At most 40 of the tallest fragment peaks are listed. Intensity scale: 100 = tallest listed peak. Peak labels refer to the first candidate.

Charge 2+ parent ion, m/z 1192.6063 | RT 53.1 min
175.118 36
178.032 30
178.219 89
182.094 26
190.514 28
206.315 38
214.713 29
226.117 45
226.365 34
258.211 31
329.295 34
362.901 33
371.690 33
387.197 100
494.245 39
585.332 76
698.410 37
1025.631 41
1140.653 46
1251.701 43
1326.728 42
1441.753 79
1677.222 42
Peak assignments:
y1	175.118
y3	387.197
y5	585.332
y6	698.410
y9	1025.631
y10	1140.653
y11	1326.728
y12	1441.753
int PQ	226.117
Peptide: EDVPQNFLDWDTILIVVPDR (90%)
Elemental formula: C109H166N26O34; Explained intensity: 49%; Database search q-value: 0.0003; Species: Flavobacterium johnsoniae; Observed mass: 2383.198 Da; Residues the ladder does not order: E1-L8, T12-L14, P18-D19

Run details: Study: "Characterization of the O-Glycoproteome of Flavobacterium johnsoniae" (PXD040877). The sample is from Flavobacterium johnsoniae UW101. Sample conditions: strain: UW101; material: soluble fraction; extract: SDS-PAGE gel bands, trypsin digest. Digestion was done with trypsin. MS/MS acquired on Orbitrap Fusion Lumos.